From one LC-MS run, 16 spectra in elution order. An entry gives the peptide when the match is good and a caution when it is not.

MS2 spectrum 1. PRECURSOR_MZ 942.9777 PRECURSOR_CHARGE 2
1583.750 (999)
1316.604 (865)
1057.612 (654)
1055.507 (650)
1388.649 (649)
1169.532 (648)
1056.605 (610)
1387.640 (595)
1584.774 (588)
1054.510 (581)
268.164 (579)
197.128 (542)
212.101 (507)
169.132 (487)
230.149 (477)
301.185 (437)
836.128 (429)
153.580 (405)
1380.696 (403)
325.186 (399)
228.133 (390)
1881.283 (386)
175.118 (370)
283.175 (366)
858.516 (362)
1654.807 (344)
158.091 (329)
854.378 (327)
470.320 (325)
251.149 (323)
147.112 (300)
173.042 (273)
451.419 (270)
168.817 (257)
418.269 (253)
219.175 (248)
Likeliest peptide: TKAPVAFDLSSSFEATGR selected as M+1
Probability correct: 90%
Ion assignments: y1-NH3 158.09 | y1 175.12 | b2 230.15 | APV internal 268.16 | b3-H2O 283.18 | b3 301.19 | y10 1054.51 | y10 iso1 1055.51 | y11 1169.53 | y12 1316.60 | y13 1387.64 | y13 iso1 1388.65 | y15 1583.75 | y16 1654.81

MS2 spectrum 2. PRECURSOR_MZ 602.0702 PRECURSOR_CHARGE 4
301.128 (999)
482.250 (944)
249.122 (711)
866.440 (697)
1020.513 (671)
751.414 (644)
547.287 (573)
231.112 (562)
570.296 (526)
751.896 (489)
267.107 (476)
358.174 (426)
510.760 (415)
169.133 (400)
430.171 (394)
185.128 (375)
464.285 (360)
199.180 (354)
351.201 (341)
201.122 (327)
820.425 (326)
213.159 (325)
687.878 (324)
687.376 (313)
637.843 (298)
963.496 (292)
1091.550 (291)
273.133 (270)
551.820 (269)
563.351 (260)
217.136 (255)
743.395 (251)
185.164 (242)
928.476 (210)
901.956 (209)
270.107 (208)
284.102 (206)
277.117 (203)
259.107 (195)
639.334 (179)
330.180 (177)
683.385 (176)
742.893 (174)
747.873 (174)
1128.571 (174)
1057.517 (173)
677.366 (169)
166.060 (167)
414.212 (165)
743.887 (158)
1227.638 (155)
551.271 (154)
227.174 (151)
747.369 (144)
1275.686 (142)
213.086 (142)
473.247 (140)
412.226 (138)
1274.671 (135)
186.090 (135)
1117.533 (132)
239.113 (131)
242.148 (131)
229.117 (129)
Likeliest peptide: EFVLIYHEVGDEAFRPLNKK selected as M+1
Probability correct: 90%
Ion assignments: a2 249.12 | b2-H2O 259.11 | b2 277.12 | b3-H2O 358.17 | IYH internal 414.21 | YHE internal 430.17 | y14 3+ 547.29 | y9 2+ 551.82 | y11 2+ 637.84 | y16 3+ 639.33 | y12 2+ 687.38 | y12 2+ iso1 687.88 | y13-H2O 2+ 742.89 | y13-H2O 2+ iso1 743.40 | y13 2+ 751.90 | y14 2+ 820.43 | y15 2+ 901.96 | y11 1274.67 | y11 iso1 1275.69

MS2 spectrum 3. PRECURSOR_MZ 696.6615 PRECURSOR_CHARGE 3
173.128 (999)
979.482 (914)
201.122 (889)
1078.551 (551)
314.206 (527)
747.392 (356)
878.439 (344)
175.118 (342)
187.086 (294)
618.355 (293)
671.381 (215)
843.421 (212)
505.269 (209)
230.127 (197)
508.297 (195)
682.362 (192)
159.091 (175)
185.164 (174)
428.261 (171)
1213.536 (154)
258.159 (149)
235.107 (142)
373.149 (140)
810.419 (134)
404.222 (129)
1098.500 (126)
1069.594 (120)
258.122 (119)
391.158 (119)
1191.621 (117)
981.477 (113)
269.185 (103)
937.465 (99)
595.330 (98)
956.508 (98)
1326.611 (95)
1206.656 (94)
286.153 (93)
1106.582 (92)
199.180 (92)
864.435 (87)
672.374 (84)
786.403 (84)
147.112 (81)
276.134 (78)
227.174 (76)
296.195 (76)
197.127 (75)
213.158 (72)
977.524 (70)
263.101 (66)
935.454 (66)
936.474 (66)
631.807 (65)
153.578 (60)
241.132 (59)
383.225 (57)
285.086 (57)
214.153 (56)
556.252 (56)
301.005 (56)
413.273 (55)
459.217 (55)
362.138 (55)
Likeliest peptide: AWDFQLIDC(cam)QQSSPHVR selected as M+1
Probability correct: 99%
Ion assignments: W immonium 159.09 | y1 175.12 | a2 230.13 | b2 258.12 | b3 373.15 | y4 508.30 | y5 595.33 | y6 682.36 | y7 810.42 | y9 1098.50 | y10 1213.54 | y11 1326.61

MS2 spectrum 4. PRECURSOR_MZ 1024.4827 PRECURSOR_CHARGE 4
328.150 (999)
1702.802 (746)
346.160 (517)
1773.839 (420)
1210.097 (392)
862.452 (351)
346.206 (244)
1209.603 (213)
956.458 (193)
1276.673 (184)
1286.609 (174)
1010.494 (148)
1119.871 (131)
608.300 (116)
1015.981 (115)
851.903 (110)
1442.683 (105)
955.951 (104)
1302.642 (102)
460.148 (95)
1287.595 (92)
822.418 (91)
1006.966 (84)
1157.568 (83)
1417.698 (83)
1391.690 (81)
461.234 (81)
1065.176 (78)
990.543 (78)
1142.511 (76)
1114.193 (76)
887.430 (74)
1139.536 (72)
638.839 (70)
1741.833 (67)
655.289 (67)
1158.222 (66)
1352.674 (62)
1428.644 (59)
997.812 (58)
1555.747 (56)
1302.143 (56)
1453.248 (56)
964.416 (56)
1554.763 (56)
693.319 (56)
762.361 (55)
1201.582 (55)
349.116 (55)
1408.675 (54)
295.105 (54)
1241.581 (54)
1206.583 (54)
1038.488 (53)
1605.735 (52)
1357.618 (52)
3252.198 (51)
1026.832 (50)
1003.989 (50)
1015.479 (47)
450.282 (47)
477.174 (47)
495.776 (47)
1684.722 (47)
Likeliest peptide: GASNM(ox)FLYDSSAETGKPLTTHQWYDGTQKPWEFKR selected as M+2
Probability correct: 90%
Ion assignments: SNM(ox) internal 349.12 | y3 450.28 | b5-NH3 460.15 | b5 477.17 | y7 2+ 495.78 | y10 2+ 638.84 | y6 862.45 | y7 990.54 | y25 3+ 997.81 | y26 3+ 1026.83 | y27 3+ 1065.18 | y19 2+ 1209.60 | y19 2+ iso1 1210.10 | y10 1276.67 | y21 2+ 1302.14 | y21 2+ iso1 1302.64 | y22 2+ 1352.67 | y11 1391.69 | y23-NH3 2+ 1408.68 | y12 1554.76

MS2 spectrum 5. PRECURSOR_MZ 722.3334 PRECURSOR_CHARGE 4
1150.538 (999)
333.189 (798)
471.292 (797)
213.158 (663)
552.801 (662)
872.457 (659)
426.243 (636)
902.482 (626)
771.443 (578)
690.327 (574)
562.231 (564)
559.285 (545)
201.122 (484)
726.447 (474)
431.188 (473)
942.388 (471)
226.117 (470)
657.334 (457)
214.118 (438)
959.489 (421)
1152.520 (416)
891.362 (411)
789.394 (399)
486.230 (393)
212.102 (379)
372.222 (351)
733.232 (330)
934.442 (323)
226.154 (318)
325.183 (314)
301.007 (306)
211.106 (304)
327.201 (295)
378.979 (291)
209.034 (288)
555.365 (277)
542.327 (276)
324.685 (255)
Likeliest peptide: LVKPEGFMVTC(cam)SC(cam)SHPVTEEDFWK selected as M+3
Probability correct: 90%
Ion assignments: b2 213.16 | y2 333.19 | PEGF internal 431.19 | PEGFM internal 562.23 | b7 771.44 | y14 2+ 891.36 | b8 902.48 | y9 1150.54

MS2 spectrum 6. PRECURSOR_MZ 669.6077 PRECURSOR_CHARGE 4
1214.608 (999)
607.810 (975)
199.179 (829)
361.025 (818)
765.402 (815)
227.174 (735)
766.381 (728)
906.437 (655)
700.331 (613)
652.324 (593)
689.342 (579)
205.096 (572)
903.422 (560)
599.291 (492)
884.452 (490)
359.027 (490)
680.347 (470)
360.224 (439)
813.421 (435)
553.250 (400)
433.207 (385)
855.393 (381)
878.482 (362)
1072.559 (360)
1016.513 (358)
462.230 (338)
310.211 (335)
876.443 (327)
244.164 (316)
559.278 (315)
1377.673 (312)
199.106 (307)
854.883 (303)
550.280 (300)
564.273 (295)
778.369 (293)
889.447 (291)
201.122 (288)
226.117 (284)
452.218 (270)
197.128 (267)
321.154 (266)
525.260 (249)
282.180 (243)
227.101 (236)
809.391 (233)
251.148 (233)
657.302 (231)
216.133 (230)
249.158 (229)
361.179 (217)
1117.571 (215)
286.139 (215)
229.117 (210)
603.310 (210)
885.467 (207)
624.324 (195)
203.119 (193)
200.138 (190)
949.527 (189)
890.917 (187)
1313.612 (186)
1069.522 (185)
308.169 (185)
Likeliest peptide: FGIDISKDPVLIYPTLHYQN(deam)GGVK
Probability correct: 95%
Ion assignments: b2 205.10 | GID internal 286.14 | PVL internal 310.21 | y4 360.22 | b4 433.21 | y8 2+ 452.22 | y10-H2O 2+ 550.28 | y10 2+ 559.28 | y11-NH3 2+ 599.29 | y6 603.31 | y11 2+ 607.81 | y12 2+ 689.34 | y7 766.38 | b8 876.44 | b16-NH3 2+ 878.48 | y8 903.42 | y9 1016.51 | b10 1072.56 | y10 1117.57 | y11 1214.61 | y12 1377.67

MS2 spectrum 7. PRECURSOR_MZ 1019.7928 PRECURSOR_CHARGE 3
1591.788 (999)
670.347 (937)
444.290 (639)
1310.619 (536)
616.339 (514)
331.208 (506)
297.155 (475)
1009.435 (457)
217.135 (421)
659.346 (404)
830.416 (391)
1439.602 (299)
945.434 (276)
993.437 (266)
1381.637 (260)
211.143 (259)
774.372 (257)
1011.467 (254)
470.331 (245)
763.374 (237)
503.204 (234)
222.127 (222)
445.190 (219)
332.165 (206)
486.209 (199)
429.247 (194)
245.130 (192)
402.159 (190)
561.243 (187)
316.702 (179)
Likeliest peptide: IMTSPIC(cam)TIEGSQTVDDAQDMM(ox)GDLGVR selected as M+1
Probability correct: 60%
Ion assignments: a2 217.14 | b2 245.13 | y3 331.21 | EGSQ internal 402.16 | y4 444.29 | y6 616.34 | y7 763.37 | y8-CH4SO 830.42 | y9 1009.44

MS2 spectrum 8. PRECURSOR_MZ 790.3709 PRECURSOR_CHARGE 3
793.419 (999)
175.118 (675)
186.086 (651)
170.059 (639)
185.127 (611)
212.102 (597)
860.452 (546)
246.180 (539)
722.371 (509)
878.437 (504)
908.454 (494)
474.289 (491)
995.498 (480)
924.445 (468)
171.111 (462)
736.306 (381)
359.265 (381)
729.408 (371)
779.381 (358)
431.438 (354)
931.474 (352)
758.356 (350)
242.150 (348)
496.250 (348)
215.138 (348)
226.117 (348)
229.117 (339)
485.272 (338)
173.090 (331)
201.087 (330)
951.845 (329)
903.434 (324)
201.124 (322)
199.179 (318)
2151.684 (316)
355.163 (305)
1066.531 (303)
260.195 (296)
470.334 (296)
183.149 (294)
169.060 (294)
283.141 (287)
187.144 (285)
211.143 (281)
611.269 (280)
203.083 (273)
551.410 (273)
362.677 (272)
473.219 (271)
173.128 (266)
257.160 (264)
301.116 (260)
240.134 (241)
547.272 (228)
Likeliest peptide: LDGNIGC(cam)MVN(deam)GAGLAMATM(ox)DVIK selected as M+1
Probability correct: 70%
Next best: LDGN(deam)IGC(cam)MVNGAGLAMATM(ox)DVIK selected as M+1, 15%
Ion assignments, assuming the first: GAG internal 186.09 | a2 201.12 | b2 229.12 | AGL internal 242.15 | y2 260.20 | y3 359.27 | y4 474.29 | y6 722.37 | y7-CH4SO 729.41 | y7 793.42 | y8-CH4SO 860.45 | y8 924.45 | y9 995.50

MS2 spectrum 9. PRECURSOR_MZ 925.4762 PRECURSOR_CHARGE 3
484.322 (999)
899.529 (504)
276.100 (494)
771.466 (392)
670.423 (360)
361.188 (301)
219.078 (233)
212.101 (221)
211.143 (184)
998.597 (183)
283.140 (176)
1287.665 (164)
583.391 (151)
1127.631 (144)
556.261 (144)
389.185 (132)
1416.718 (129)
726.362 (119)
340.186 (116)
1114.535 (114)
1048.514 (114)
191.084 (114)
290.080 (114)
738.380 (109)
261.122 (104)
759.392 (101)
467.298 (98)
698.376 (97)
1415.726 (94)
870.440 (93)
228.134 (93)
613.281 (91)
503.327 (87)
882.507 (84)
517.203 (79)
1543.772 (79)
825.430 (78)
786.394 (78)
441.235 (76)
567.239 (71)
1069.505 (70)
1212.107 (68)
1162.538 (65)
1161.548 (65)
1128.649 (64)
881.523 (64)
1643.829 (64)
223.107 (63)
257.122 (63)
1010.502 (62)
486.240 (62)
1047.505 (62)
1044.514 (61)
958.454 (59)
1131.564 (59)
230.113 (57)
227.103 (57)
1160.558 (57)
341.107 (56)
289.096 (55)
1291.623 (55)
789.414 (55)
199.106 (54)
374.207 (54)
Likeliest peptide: SMGIP(ox)IETDGIVQGAC(cam)EVQTSVPLVR selected as M+2
Probability correct: 90%
Ion assignments: a2 191.08 | PL internal 211.14 | QT-H2O internal 212.10 | b2 219.08 | VQ internal 228.13 | QT internal 230.11 | QGA internal 257.12 | b3 276.10 | GAC(cam) internal 289.10 | C(cam)E internal 290.08 | a4 361.19 | b4 389.19 | y4-NH3 467.30 | y4 484.32 | C(cam)EVQ internal 517.20 | y5 583.39 | y6 670.42 | y7 771.47 | y8-H2O 881.52 | y8-NH3 882.51 | y8 899.53 | y9 998.60 | y10 1127.63 | y11 1287.67 | y13 1415.73 | y13 iso1 1416.72 | y14 1543.77

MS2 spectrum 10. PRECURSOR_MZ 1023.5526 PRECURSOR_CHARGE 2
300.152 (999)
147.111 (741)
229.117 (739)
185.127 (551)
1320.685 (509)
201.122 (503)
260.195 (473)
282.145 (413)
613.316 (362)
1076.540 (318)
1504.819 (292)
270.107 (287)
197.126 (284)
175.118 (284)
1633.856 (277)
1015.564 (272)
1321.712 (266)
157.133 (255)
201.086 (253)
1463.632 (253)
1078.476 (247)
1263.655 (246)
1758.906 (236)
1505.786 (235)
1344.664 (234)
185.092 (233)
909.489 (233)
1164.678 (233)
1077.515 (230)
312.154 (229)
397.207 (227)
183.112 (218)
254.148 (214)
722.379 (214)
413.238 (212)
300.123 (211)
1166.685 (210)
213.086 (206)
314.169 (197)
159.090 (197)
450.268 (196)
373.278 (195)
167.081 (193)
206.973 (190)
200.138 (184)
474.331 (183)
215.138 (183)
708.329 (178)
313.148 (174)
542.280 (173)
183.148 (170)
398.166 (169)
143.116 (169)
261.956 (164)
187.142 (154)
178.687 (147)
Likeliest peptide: EVAIEALGQVGSPAVETLLK with a sodium ion in place of a proton (+21.982 Da); the site is not settled
Probability correct: 40%
Ion assignments: y1 147.11 | a2 201.12 | b2 229.12 | y2 260.20 | b3-H2O 282.15 | b3 300.15 | GSPA internal 313.15 | AIE internal 314.17 | y3 373.28 | b4 413.24 | y4 474.33 | b5 542.28 | b6 613.32 | y18 2+ 909.49 | y13 1320.69 | y15 1504.82 | y16 1633.86

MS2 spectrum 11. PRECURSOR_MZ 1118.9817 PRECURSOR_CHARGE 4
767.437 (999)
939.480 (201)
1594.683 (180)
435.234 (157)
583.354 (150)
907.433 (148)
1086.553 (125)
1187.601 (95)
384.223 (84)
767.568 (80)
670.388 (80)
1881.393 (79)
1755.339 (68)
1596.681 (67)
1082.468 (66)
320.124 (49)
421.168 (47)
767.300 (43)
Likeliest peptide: SEPFGINN(deam)MHVQHEYFGFEDESMGYSSYTFGDPSPTIPR selected as M+2
Probability correct: 25%
Next best: SEPFGIN(deam)NMHVQHEYFGFEDESMGYSSYTFGDPSPTIPR selected as M+2, 25%; SEPFGINNMHVQHEYFGFEDESMGYSSYTFGDPSPTIPR selected as M+3, 5%; SEPFGINNMHVQ(deam)HEYFGFEDESMGYSSYTFGDPSPTIPR selected as M+2, 5%
The extra dalton could be deamidation or an isotope peak.
Ion assignments, assuming the first: FGD internal 320.12 | y7 2+ 384.22 | TFGD internal 421.17 | y5 583.35 | y6 670.39 | y7 767.44 | y9 939.48 | y10 1086.55 | y11 1187.60

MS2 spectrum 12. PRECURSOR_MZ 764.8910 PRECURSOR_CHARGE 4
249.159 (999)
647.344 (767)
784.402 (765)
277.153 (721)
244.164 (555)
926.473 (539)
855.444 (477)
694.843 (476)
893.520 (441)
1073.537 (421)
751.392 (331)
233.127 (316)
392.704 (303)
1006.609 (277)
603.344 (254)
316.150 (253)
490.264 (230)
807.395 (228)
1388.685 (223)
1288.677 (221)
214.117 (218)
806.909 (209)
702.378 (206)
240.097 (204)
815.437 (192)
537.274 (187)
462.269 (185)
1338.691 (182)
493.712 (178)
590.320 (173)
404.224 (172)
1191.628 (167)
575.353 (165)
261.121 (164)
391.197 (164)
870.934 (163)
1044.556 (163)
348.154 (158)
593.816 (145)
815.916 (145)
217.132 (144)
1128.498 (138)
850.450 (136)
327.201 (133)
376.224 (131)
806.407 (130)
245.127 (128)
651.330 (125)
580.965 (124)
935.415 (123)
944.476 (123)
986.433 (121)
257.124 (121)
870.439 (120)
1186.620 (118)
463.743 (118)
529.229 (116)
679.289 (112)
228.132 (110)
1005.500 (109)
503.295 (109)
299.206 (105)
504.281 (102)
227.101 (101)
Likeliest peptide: unidentified

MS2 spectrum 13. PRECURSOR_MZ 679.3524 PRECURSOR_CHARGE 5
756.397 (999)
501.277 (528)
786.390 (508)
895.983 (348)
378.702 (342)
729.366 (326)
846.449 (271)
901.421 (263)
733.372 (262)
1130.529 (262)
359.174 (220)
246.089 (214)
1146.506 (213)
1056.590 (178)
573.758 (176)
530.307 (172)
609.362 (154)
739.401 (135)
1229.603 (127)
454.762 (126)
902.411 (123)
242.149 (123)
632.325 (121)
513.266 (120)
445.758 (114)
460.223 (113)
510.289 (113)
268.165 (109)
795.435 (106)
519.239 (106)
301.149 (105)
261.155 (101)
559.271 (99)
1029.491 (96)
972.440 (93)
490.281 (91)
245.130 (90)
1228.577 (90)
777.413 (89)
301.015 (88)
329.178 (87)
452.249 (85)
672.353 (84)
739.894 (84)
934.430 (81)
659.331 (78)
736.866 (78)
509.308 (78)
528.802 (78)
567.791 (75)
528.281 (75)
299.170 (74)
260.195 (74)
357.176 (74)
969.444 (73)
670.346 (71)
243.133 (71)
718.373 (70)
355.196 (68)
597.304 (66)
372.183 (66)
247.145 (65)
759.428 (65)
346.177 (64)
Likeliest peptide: LMNTLKQEDGLNDLSATVTYLQSVPEVNAAR selected as M+2
Probability correct: 55%
Ion assignments: b2 245.13 | b3 359.17 | y7 2+ 378.70 | b4 460.22 | y5 530.31 | b12-H2O 2+ 670.35 | b13 2+ 736.87 | y7 756.40 | b10 1130.53

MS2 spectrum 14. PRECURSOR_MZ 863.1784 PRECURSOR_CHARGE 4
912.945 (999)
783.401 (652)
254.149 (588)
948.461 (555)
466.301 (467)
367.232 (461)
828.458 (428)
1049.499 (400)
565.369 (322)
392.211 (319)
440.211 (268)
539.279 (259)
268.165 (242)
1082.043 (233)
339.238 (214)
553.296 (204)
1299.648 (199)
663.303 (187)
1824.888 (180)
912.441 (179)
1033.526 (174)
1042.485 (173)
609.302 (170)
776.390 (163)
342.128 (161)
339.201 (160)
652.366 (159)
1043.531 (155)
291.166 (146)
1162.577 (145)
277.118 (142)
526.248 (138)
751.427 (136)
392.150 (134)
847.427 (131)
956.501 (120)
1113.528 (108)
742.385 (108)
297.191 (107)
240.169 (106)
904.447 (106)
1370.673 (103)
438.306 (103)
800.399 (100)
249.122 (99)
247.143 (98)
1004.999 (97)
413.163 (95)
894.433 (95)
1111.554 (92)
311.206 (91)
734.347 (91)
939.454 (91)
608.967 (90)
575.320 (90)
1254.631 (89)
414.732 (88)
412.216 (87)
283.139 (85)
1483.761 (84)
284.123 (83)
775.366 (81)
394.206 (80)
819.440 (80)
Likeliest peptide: GEPGVIVVFEDSGPGIAPEDLAHIHEPFFTSGK selected as M+1
Probability correct: 99%
Ion assignments: VF internal 247.14 | FT internal 249.12 | PGV internal 254.15 | PGI internal 268.17 | FE internal 277.12 | b3 284.12 | y3 291.17 | PGIA internal 339.20 | PED internal 342.13 | PGVI internal 367.23 | y4 392.21 | a5 412.22 | APED internal 413.16 | b5 440.21 | PGVIV internal 466.30 | PEDLA internal 526.25 | y5 539.28 | b6 553.30 | PGVIVV internal 565.37 | y16 3+ 608.97 | y16 3+ iso1 609.30 | b7 652.37 | PEDLAH internal 663.30 | y13 2+ 742.39 | b8 751.43 | y7 783.40 | y8-H2O 894.43 | y8 912.44 | y16 2+ 912.95 | y17-H2O 2+ 939.45 | y17 2+ 948.46 | y18 2+ 1005.00 | y19 2+ 1033.53 | y9 1049.50 | y20 2+ 1082.04 | y10 1162.58 | y11 1299.65 | y12 1370.67 | y13 1483.76 | y16 1824.89

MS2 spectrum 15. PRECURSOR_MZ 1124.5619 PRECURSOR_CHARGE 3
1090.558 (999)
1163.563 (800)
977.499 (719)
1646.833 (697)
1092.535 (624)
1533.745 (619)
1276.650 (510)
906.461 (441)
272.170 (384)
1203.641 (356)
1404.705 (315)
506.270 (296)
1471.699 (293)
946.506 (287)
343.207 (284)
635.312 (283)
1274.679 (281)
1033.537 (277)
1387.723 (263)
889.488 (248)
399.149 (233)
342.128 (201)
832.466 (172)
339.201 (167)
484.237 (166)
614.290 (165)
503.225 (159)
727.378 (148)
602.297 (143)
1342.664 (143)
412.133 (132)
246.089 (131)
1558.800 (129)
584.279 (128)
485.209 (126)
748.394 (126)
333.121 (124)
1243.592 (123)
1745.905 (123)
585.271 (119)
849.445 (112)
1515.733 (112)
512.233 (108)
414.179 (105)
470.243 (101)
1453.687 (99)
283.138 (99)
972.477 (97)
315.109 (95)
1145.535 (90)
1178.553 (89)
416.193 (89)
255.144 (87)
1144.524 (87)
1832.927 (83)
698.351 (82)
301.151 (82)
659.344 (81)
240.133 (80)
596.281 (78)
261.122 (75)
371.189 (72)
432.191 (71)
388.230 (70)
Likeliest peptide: EHSFIISGTGDVVEPEDGILAIGSGGPYALAAAR selected as M+2
Probability correct: 90%
Ion assignments: PED internal 342.13 | GDVV internal 371.19 | y4 388.23 | PEDG internal 399.15 | PEDGI internal 512.23 | b5-H2O 596.28 | b5 614.29 | b6 727.38 | y8 832.47 | y9 889.49 | y10 946.51 | b9 972.48 | y11 1033.54 | y12 1090.56 | b11 1144.52 | b11 iso1 1145.54 | y13 1203.64 | b12 1243.59 | y14 1274.68 | b13 1342.66 | b14-H2O 1453.69 | b14 1471.70

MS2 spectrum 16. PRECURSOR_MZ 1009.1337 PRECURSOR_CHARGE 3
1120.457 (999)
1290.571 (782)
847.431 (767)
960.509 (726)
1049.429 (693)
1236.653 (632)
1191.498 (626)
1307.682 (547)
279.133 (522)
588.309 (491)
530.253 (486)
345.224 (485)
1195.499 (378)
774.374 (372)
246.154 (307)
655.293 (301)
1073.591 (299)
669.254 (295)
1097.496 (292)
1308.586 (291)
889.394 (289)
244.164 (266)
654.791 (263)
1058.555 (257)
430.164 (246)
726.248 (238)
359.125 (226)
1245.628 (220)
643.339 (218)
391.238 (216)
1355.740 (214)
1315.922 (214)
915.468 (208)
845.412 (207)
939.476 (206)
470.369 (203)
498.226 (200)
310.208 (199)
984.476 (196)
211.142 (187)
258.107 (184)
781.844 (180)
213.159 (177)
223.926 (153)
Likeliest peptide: VMDSSGM(ox)TLEQIVDVIVAAC(cam)DADQDVAR selected as M+1
Probability correct: 45%
Next best: VM(ox)DSSGMTLEQIVDVIVAAC(cam)DADQDVAR selected as M+1, 40%
These differ only in where the modification sits.
Ion assignments, assuming the first: y2 246.15 | y3 345.22 | y5 588.31 | y7 774.37 | y8 889.39 | y17 2+ 915.47 | y9 1049.43 | y10 1120.46 | y11 1191.50 | b11 1195.50 | y12 1290.57 | b12 1308.59

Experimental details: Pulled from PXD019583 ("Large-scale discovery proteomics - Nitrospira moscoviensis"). Taxon: Nitrospira moscoviensis. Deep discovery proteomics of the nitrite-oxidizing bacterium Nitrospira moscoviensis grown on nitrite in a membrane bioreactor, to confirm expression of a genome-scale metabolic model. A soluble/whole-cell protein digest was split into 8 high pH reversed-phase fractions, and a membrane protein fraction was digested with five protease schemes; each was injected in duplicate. Sample conditions: run type: fraction series; strain: M-1; genome: NZ_CP011801.1; material: cells; medium: NOB mineral salts medium with nitrite; setting: membrane bioreactor, steady state; extract: soluble protein fraction, high pH reversed-phase fractionated; fraction: high pH fraction 6. The protease here was trypsin. Instrument used: Q Exactive.